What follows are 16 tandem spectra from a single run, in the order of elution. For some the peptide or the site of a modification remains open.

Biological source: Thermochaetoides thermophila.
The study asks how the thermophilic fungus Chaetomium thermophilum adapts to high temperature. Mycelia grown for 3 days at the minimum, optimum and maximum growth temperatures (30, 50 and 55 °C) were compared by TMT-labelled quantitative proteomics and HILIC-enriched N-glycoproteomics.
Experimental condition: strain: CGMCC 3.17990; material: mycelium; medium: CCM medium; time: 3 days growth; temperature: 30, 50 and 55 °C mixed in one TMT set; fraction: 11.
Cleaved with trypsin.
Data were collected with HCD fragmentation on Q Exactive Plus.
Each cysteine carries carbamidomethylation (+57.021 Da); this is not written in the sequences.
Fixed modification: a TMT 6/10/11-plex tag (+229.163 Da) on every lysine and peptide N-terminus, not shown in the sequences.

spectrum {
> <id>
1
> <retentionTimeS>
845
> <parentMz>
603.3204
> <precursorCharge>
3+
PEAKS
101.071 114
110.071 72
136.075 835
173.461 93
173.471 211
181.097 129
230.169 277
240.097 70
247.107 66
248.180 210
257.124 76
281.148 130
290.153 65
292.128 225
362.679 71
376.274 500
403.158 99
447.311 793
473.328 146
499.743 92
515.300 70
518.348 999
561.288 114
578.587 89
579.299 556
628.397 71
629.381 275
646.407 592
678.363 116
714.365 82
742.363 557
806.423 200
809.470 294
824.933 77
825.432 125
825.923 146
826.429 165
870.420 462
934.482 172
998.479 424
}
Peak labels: 376.274 -> y1 +K, 447.311 -> y2 +A, 518.348 -> y3 +A, 646.407 -> y4 +Q, 809.470 -> y5 +Y, 579.299 -> b3 +M[+15.9949]TT, 742.363 -> b4 +Y, 870.420 -> b5 +Q, 998.479 -> b6 +Q, 628.397 -> y4-H2O, 629.381 -> y4-NH3, 515.300 -> b3-CH4SO, 561.288 -> b3-H2O, 678.363 -> b4-CH4SO, 806.423 -> b5-CH4SO, 934.482 -> b6-CH4SO, 714.365 -> a4, 257.124 -> QQ internal, 292.128 -> YQ internal, 101.071 -> imm(Q), 136.075 -> imm(Y), 230.169 -> whole tag
First choice: M[+15.9949]TTYQQYQAAK with an M+1 precursor
Confidence: 99%
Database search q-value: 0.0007 | Protein: Putative 40S ribosomal protein (CTHT_0018890, G0S2Y0) | Position in protein: 770-780 | Taxon: Chaetomium thermophilum | Order taken from the database: M1-T3

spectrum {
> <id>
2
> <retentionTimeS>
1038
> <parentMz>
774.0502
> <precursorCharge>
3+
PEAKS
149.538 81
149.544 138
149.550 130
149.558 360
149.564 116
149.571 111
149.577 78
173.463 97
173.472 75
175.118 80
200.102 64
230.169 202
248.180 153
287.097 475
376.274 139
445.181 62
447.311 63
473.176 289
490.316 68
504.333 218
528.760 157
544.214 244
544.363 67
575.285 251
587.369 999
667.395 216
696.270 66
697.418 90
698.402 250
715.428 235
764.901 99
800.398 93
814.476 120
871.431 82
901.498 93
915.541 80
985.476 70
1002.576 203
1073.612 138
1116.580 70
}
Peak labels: 376.274 -> y1 +K, 447.311 -> y2 +A, 504.333 -> y3 +G, 667.395 -> y4 +Y, 901.498 -> y6 +SF, 1116.580 -> y9 +GGT, 575.285 -> b3 +DTE, 800.398 -> b5 +PQ, 871.431 -> b6 +A, 985.476 -> b7 +N, 230.169 -> whole tag
First choice: DTEPQANAM[+15.9949]GGTSFYGAK with an M+1 precursor
Confidence: 99%
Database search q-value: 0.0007 | Protein: Replication protein A subunit (CTHT_0051760, G0SDH1) | Position in protein: 131-148 | Taxon: Chaetomium thermophilum | Order taken from the database: D1-E3, P4-Q5, A8-M9, G10-T12, S13-F14

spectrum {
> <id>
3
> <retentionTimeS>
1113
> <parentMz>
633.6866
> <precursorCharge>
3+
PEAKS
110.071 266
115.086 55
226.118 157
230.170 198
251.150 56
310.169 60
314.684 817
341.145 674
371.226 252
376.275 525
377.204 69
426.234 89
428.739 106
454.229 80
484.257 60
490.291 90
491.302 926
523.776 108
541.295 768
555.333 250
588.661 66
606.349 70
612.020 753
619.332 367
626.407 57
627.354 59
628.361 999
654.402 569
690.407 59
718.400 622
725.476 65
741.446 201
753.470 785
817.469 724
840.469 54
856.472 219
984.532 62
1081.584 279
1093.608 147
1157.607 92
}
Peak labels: 376.275 -> y1 +K, 491.302 -> y2 +D, 628.361 -> y3 +H, 314.684 -> y3++, 741.446 -> y4 +I, 371.226 -> y4++, 856.472 -> y5 +D, 428.739 -> y5++, 984.532 -> y6 +Q, 1081.584 -> y7 +P, 541.295 -> y7++, 377.204 -> b1 +M[+15.9949], 490.291 -> b2 +L, 619.332 -> b3 +E, 718.400 -> b4 +V, 817.469 -> b5 +V, 1157.607 -> b8 +PQD, 484.257 -> y6-NH3++, 555.333 -> b3-CH4SO, 654.402 -> b4-CH4SO, 753.470 -> b5-CH4SO, 1093.608 -> b8-CH4SO, 690.407 -> a4, 612.020 -> precursor-CH4SO+++, 627.354 -> precursor-H2O+++, 226.118 -> PQ internal, 251.150 -> IH internal, 341.145 -> PQD internal, 454.229 -> PQDI internal, 110.071 -> imm(H), 230.170 -> whole tag
First choice: M[+15.9949]LEVVPQDIHDK with an M+1 precursor
Confidence: 99%
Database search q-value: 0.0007 | Protein: Fructose-1,6-bisphosphatase (CTHT_0042460, G0SAJ0) | Position in protein: 315-326 | Taxon: Chaetomium thermophilum | Order taken from the database: none

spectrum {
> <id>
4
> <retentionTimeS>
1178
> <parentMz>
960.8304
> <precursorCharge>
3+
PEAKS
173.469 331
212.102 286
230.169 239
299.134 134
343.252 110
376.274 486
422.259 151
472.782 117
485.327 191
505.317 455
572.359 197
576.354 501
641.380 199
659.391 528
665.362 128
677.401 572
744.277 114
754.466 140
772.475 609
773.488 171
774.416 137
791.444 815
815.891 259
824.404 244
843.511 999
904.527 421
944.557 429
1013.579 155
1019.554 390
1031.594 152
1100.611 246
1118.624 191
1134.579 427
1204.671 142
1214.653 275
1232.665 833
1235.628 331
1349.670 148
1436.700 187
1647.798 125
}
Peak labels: 376.274 -> y1 +K, 505.317 -> y2 +E, 576.354 -> y3 +A, 677.401 -> y4 +T, 791.444 -> y5 +N, 904.527 -> y6 +L, 1019.554 -> y7 +D, 1134.579 -> y8 +D, 1235.628 -> y9 +T, 1349.670 -> y10 +N, 1436.700 -> y11 +S, 1647.798 -> y13 +PN, 824.404 -> y13++, 343.252 -> b1 +L, 485.327 -> b3 +AA, 572.359 -> b4 +S, 659.391 -> b5 +S, 772.475 -> b6 +L, 843.511 -> b7 +A, 944.557 -> b8 +T, 1031.594 -> b9 +S, 1118.624 -> b10 +S, 1232.665 -> b11 +N, 774.416 -> y5-NH3, 815.891 -> y13-NH3++, 641.380 -> b5-H2O, 754.466 -> b6-H2O, 1013.579 -> b9-H2O, 1100.611 -> b10-H2O, 1214.653 -> b11-H2O, 1204.671 -> a11, 212.102 -> NP internal, 299.134 -> SNP internal, 230.169 -> whole tag
First choice: LAASSLATSSNPNSNTDDLNTAEK with an M+1 precursor
Confidence: 90%
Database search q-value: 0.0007 | Protein: GST N-terminal domain-containing protein (CTHT_0051910, G0SDI5) | Position in protein: 100-123 | Taxon: Chaetomium thermophilum | Order taken from the database: P12-N13

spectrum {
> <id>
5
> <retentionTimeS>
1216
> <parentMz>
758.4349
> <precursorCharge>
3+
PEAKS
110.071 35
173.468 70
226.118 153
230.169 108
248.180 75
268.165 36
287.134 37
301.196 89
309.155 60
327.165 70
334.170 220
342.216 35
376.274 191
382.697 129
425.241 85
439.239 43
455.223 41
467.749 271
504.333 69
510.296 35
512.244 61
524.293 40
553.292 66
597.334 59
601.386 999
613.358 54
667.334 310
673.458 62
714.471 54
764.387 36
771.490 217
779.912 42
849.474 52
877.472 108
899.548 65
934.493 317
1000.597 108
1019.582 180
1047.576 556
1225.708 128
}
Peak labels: 376.274 -> y1 +K, 504.333 -> y2 +Q, 601.386 -> y3 +P, 301.196 -> y3++, 714.471 -> y4 +L, 771.490 -> y5 +G, 899.548 -> y6 +Q, 1000.597 -> y7 +T, 1225.708 -> y9 +PQ, 613.358 -> y9++, 553.292 -> b3 +GHE, 667.334 -> b4 +N, 334.170 -> b4++, 764.387 -> b5 +P, 382.697 -> b5++, 877.472 -> b6 +L, 439.239 -> b6++, 934.493 -> b7 +G, 467.749 -> b7++, 1047.576 -> b8 +L, 524.293 -> b8++, 779.912 -> b13++, 849.474 -> a6, 1019.582 -> a8, 226.118 -> PQ internal, 268.165 -> PLG internal, 287.134 -> TQG internal, 309.155 -> PQT-H2O internal, 327.165 -> PQT internal, 455.223 -> PQTQ internal, 512.244 -> PQTQG internal, 110.071 -> imm(H), 230.169 -> whole tag
First choice: GHENPLGLPQTQGLPQK with an M+1 precursor
Confidence: 99%
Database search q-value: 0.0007 | Protein: Putative nucleotide binding protein (CTHT_0042510, G0SAJ5) | Position in protein: 18-34 | Taxon: Chaetomium thermophilum | Order taken from the database: G1-E3, P9-Q10

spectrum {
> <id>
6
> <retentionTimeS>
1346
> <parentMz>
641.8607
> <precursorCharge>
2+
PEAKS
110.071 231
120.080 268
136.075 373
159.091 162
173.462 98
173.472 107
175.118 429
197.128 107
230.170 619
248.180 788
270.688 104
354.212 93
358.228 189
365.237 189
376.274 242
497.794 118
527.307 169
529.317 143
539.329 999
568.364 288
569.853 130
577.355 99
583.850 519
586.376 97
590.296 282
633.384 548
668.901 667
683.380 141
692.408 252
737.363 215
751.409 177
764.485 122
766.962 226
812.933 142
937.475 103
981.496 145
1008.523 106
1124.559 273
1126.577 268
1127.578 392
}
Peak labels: 175.118 -> y1 +R, 692.408 -> y6, 981.496 -> y9 +SSD, 590.296 -> b4, 737.363 -> b5 +F, 937.475 -> b7 +LS, 1008.523 -> b8 +A, 120.080 -> imm(F), 230.170 -> whole tag
First choice: ASSDFLSAVR with an M+1 precursor
Confidence: 90%
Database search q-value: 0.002 | Protein: Putative peroxisomal membrane protein (CTHT_0007200, G0RYM3) | Position in protein: 76-85 | Taxon: Chaetomium thermophilum | Order taken from the database: S2-D4, L6-S7

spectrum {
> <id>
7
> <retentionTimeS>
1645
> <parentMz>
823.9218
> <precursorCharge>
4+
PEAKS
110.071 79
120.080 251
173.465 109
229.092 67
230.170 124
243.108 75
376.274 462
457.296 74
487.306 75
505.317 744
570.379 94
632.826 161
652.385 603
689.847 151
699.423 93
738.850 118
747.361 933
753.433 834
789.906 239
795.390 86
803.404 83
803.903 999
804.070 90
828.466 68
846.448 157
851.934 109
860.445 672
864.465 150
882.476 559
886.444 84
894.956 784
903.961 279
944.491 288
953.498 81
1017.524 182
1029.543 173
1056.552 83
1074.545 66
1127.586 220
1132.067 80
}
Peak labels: 376.274 -> y1 +K, 505.317 -> y2 +E, 652.385 -> y3 +F, 753.433 -> y4 +T, 882.476 -> y5 +E, 1029.543 -> y6 +F, 457.296 -> b2 +QV, 570.379 -> b3 +I, 699.423 -> b4 +E, 828.466 -> b5 +E, 1056.552 -> b7 +NN, 1127.586 -> b8 +A, 632.826 -> b9++ +H, 689.847 -> b10++ +N, 747.361 -> b11++ +D, 803.903 -> b12++ +L, 860.445 -> b13++ +I, 903.961 -> b14++ +S, 953.498 -> b15++ +V, 1017.524 -> b16++ +Q, 1074.545 -> b17++ +N, 487.306 -> y2-H2O, 864.465 -> y5-H2O, 738.850 -> b11-NH3++, 795.390 -> b12-NH3++, 851.934 -> b13-NH3++, 894.956 -> b14-H2O++, 944.491 -> b15-H2O++, 229.092 -> NN internal, 243.108 -> QN internal, 110.071 -> imm(H), 120.080 -> imm(F), 230.170 -> whole tag
First choice: QVIEENNAHNDLISVQNNFETFEK with an M+2 precursor
Confidence: 95%
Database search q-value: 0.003 | Protein: PH domain-containing protein (CTHT_0043960, G0S8Z2) | Position in protein: 262-285 | Taxon: Chaetomium thermophilum | Order taken from the database: Q1-V2

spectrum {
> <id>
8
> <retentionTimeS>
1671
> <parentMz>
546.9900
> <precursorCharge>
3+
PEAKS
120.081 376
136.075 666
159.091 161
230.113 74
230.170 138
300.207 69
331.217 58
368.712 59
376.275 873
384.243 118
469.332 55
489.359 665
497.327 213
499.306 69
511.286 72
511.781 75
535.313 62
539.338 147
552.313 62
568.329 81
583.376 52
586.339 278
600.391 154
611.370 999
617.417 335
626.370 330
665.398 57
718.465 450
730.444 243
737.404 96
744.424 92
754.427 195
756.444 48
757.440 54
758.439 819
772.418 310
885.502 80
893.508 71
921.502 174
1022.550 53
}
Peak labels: 376.275 -> y1 +K, 489.359 -> y2 +L, 617.417 -> y3 +Q, 718.465 -> y4 +T, 384.243 -> b2 +PG, 497.327 -> b3 +I, 611.370 -> b4 +N, 758.439 -> b5 +F, 921.502 -> b6 +Y, 1022.550 -> b7 +T, 600.391 -> y3-NH3, 469.332 -> a3, 583.376 -> a4, 730.444 -> a5, 893.508 -> a6, 230.113 -> TQ internal, 120.081 -> imm(F), 136.075 -> imm(Y), 230.170 -> whole tag
First choice: PGINFYTQLK
Confidence: 99%
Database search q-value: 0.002 | Protein: methylmalonate-semialdehyde dehydrogenase (CoA acylating) (CTHT_0053600, G0SBH5) | Position in protein: 556-565 | Taxon: Chaetomium thermophilum | Order taken from the database: P1-G2

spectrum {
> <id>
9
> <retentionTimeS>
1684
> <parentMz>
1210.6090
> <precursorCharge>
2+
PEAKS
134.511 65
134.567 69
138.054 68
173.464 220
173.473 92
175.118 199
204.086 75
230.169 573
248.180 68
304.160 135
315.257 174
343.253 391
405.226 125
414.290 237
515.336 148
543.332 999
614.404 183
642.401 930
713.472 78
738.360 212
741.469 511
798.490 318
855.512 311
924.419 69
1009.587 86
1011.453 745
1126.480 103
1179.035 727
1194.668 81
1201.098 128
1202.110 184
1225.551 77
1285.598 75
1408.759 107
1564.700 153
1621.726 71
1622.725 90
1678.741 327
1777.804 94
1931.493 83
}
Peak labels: 175.118 -> y1 +R, 405.226 -> y3 +VM, 738.360 -> y6 +FGE, 924.419 -> y8 +GE, 1011.453 -> y9 +S, 1126.480 -> y10 +D, 1225.551 -> y11 +V, 1564.700 -> y15, 1621.726 -> y16 +G, 1678.741 -> y17 +G, 1777.804 -> y18 +V, 343.253 -> b1 +L, 414.290 -> b2 +A, 543.332 -> b3 +E, 642.401 -> b4 +V, 741.469 -> b5 +V, 798.490 -> b6 +G, 855.512 -> b7 +G, 1009.587 -> b9 +PG, 1194.668 -> b11 +GQ, 1408.759 -> b13 +VD, 315.257 -> a1, 515.336 -> a3, 614.404 -> a4, 713.472 -> a5, 1201.098 -> precursor-H2O++, 230.169 -> whole tag, 1622.725 -> y16 iso1
First choice: LAEVVGGPGGQVDSGEFGEVMR with an M+1 precursor
Confidence: 99%
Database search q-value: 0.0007 | Protein: DNA replication licensing factor MCM4 (CTHT_0057150, G0SCG6) | Position in protein: 971-992 | Taxon: Chaetomium thermophilum | Order taken from the database: P8-G9, G10-Q11, G15-E16, F17-E19, V20-M21

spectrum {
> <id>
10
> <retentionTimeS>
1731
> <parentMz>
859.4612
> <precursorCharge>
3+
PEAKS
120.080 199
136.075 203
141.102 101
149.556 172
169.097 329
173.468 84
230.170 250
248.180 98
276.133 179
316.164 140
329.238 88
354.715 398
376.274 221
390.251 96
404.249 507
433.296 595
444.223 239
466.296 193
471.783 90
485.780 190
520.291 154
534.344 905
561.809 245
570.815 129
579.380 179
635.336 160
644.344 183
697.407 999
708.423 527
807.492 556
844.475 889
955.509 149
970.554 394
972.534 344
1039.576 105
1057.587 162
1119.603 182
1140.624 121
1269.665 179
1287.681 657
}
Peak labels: 376.274 -> y1 +K, 433.296 -> y2 +G, 534.344 -> y3 +T, 697.407 -> y4 +Y, 844.475 -> y5 +F, 972.534 -> y6 +Q, 1119.603 -> y7 +F, 329.238 -> b1 +V, 466.296 -> b2 +H, 579.380 -> b3 +L, 708.423 -> b4 +E, 354.715 -> b4++, 807.492 -> b5 +V, 404.249 -> b5++, 970.554 -> b6 +Y, 485.780 -> b6++, 1057.587 -> b7 +S, 1287.681 -> b9 +TE, 644.344 -> b9++, 955.509 -> y6-NH3, 1039.576 -> b7-H2O, 520.291 -> b7-H2O++, 1140.624 -> b8-H2O, 570.815 -> b8-H2O++, 1269.665 -> b9-H2O, 635.336 -> b9-H2O++, 141.102 -> PA-CO internal, 169.097 -> PA internal, 276.133 -> FQ internal, 316.164 -> PAF internal, 444.223 -> PAFQ internal, 120.080 -> imm(F), 136.075 -> imm(Y), 230.170 -> whole tag
First choice: VHLEVYSTEPAFQFYTGK with an M+2 precursor
Confidence: 99%
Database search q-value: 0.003 | Protein: Putative carbohydrate binding protein (CTHT_0019080, G0S2Z5) | Position in protein: 266-283 | Taxon: Chaetomium thermophilum | Order taken from the database: T8-E9, P10-A11

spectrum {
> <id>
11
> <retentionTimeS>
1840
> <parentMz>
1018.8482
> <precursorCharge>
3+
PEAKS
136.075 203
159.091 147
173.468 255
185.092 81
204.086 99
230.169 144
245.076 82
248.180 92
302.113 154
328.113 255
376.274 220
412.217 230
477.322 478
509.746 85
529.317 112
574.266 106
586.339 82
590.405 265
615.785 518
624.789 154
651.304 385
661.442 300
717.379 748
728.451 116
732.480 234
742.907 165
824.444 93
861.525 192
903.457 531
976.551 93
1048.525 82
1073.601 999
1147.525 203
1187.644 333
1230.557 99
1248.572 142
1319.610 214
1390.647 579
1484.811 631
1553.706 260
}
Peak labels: 376.274 -> y1 +K, 477.322 -> y2 +T, 590.405 -> y3 +I, 661.442 -> y4 +A, 732.480 -> y5 +A, 861.525 -> y6 +E, 976.551 -> y7 +D, 1073.601 -> y8 +P, 1187.644 -> y9 +N, 529.317 -> b3 +VAE, 586.339 -> b4 +G, 717.379 -> b5 +M, 903.457 -> b6 +W, 1147.525 -> b8 +DE, 1248.572 -> b9 +T, 1319.610 -> b10 +A, 1390.647 -> b11 +A, 1553.706 -> b12 +Y, 1230.557 -> b9-H2O, 245.076 -> DE internal, 302.113 -> WD internal, 412.217 -> SLNP internal, 136.075 -> imm(Y), 159.091 -> imm(W), 230.169 -> whole tag
First choice: VAEGMWDETAAYP[+15.9949]SLNPDEAAITK with an M+1 precursor
Confidence: 90%
Protein: Actin-related protein 4 (CTHT_0055020, G0SBW4) | Position in protein: 338-361 | Taxon: Chaetomium thermophilum | Order taken from the database: V1-E3, D7-E8, P13-L15

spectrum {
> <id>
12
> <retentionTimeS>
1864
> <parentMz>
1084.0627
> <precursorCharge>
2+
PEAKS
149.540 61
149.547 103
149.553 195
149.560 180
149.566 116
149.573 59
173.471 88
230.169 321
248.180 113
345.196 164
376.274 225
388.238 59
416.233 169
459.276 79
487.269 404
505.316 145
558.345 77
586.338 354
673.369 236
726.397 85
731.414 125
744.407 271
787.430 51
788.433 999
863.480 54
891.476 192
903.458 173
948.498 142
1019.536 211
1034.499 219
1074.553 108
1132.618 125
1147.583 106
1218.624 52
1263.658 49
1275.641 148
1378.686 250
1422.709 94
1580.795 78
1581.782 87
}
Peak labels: 376.274 -> y1 +K, 505.316 -> y2 +E, 731.414 -> y4 +PE, 788.433 -> y5 +G, 903.458 -> y6 +D, 1034.499 -> y7 +M, 1147.583 -> y8 +I, 1218.624 -> y9 +A, 1275.641 -> y10 +G, 1422.709 -> y11 +F, 345.196 -> b1 +D, 416.233 -> b2 +A, 487.269 -> b3 +A, 586.338 -> b4 +V, 673.369 -> b5 +S, 744.407 -> b6 +A, 891.476 -> b7 +F, 948.498 -> b8 +G, 1019.536 -> b9 +A, 1132.618 -> b10 +I, 1263.658 -> b11 +M, 1378.686 -> b12 +D, 726.397 -> b6-H2O, 388.238 -> a2, 459.276 -> a3, 558.345 -> a4, 863.480 -> a7, 1074.553 -> precursor-H2O++, 230.169 -> whole tag
First choice: DAAVSAFGAIMDGPEEK with an M+1 precursor
Confidence: 99%
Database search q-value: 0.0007 | Protein: Importin-95 (CTHT_0012280, G0S143) | Position in protein: 389-405 | Taxon: Chaetomium thermophilum | Order taken from the database: P14-E15

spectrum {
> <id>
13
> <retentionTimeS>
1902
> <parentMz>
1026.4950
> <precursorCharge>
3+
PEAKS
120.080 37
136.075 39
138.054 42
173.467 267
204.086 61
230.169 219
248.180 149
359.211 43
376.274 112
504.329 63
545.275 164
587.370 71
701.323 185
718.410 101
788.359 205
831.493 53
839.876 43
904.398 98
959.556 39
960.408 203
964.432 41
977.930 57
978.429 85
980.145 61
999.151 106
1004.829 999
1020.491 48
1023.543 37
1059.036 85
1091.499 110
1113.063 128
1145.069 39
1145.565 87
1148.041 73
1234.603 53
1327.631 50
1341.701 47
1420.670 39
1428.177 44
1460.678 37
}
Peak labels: 376.274 -> y1 +K, 504.329 -> y2 +Q, 1023.543 -> y6, 1059.036 -> y15++, 1145.069 -> y17++ +GD, 359.211 -> b1 +E, 545.275 -> b3 +AD, 788.359 -> b5 +QD, 960.408 -> b7 +GD, 701.323 -> b11++, 839.876 -> b13++ +YN, 904.398 -> b14++ +E, 977.930 -> b15++ +F, 1091.499 -> b17++ +VQ, 1148.041 -> b18++ +L, 587.370 -> y3-CH4SO, 718.410 -> y4-CH4SO, 831.493 -> y5-CH4SO, 959.556 -> y6-CH4SO, 1113.063 -> y17-CH4SO++, 1004.829 -> precursor-CH4SO+++, 1020.491 -> precursor-NH3+++, 120.080 -> imm(F), 136.075 -> imm(Y), 230.169 -> whole tag, 978.429 -> b15++ iso1, 1145.565 -> y17++ iso1
First choice: EADQDGDGRIDYNEFVQLMM[+15.9949]QK with an M+1 precursor
Confidence: 50%
Competing matches: EADQDGDGRIDYNEFVQLM[+15.9949]MQK with an M+1 precursor, probability 45%
Protein: Calmodulin (CTHT_0067840, G0SGW8) | Position in protein: 128-149 | Taxon: Chaetomium thermophilum

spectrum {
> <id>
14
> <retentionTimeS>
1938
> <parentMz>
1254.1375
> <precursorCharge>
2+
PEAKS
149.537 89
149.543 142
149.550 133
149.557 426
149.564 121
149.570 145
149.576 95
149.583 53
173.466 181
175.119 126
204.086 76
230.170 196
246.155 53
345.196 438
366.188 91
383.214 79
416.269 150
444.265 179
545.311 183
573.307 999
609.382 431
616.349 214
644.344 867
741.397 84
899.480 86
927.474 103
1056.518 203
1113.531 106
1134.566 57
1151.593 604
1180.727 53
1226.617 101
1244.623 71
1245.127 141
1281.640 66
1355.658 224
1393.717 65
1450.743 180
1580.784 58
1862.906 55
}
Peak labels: 175.119 -> y1 +R, 246.155 -> y2 +A, 383.214 -> y3 +H, 609.382 -> y5 +LI, 1151.593 -> y10, 1393.717 -> y12 +LE, 1450.743 -> y13 +G, 1862.906 -> y16 +PWE, 345.196 -> b1 +D, 444.265 -> b2 +V, 573.307 -> b3 +E, 644.344 -> b4 +A, 741.397 -> b5 +P, 927.474 -> b6 +W, 1056.518 -> b7 +E, 1113.531 -> b8 +G, 1226.617 -> b9 +L, 1355.658 -> b10 +E, 366.188 -> y3-NH3, 1134.566 -> y10-NH3, 416.269 -> a2, 545.311 -> a3, 616.349 -> a4, 899.480 -> a6, 1244.623 -> precursor-H2O++, 230.170 -> whole tag, 1245.127 -> precursor-H2O++ iso1
First choice: DVEAPWEGLEPGSWDLIHAR with an M+1 precursor
Confidence: 90%
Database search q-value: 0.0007 | Protein: Methyltransferase-like protein (CTHT_0058360, G0SCT5) | Position in protein: 123-142 | Taxon: Chaetomium thermophilum | Order taken from the database: P11-D15

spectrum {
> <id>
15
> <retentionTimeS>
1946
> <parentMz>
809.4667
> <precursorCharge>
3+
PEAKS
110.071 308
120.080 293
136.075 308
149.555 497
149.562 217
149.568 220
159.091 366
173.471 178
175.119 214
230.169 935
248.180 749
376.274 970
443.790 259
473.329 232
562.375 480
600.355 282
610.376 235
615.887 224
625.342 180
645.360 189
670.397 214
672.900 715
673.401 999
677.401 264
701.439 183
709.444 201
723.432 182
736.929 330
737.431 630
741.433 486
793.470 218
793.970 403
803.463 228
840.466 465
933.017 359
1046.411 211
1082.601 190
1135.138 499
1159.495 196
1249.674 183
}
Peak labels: 376.274 -> y1 +K, 562.375 -> y3 +SV, 677.401 -> y4 +D, 840.466 -> y5 +Y, 443.790 -> b4++, 672.900 -> b8++, 736.929 -> b9++ +Q, 793.470 -> b10++ +L, 803.463 -> precursor-NH3+++, 120.080 -> imm(F), 136.075 -> imm(Y), 230.169 -> whole tag, 673.401 -> b8++ iso1, 737.431 -> b9++ iso1, 793.970 -> b10++ iso1
First choice: DALKPVFN[+0.9840]QLYDSVK with an M+1 precursor
Confidence: 65%
Competing matches: other, probability 35%

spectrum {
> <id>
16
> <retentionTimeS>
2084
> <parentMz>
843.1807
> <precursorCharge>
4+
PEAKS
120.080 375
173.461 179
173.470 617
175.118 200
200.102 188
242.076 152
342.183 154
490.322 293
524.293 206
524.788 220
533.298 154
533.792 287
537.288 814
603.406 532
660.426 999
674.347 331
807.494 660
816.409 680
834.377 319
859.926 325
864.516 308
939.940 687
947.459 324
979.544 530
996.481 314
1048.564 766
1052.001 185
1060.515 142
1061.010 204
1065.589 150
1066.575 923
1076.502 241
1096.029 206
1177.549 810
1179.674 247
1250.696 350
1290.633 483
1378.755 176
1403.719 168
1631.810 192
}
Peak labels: 175.118 -> y1 +R, 537.288 -> y4 +PQH, 674.347 -> y5 +H, 834.377 -> y6 +C, 947.459 -> y7 +L, 1076.502 -> y8 +E, 1177.549 -> y9 +T, 1290.633 -> y10 +L, 1403.719 -> y11 +L, 1631.810 -> y13 +PM, 816.409 -> y13++, 859.926 -> y14++ +S, 939.940 -> y15++ +C, 996.481 -> y16++ +I, 1060.515 -> y17++ +Q, 1096.029 -> y18++ +A, 490.322 -> b2 +FL, 603.406 -> b3 +L, 660.426 -> b4 +G, 807.494 -> b5 +F, 864.516 -> b6 +G, 979.544 -> b7 +N[+0.9840], 1066.575 -> b8 +S, 1250.696 -> b10 +LA, 1378.755 -> b11 +Q, 1052.001 -> y17-NH3++, 1048.564 -> b8-H2O, 200.102 -> AQ internal, 342.183 -> PML internal, 120.080 -> imm(F), 1061.010 -> y17++ iso1
First choice: FLLGFGN[+0.9840]SLAQICSPMLLTELCHPQHR
Confidence: 99%
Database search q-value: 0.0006 | Protein: Major facilitator superfamily (MFS) profile domain-containing protein (CTHT_0057310, G0SCI1) | Position in protein: 135-161 | Taxon: Chaetomium thermophilum | Order taken from the database: F1-L2, P15-M16, P24-H26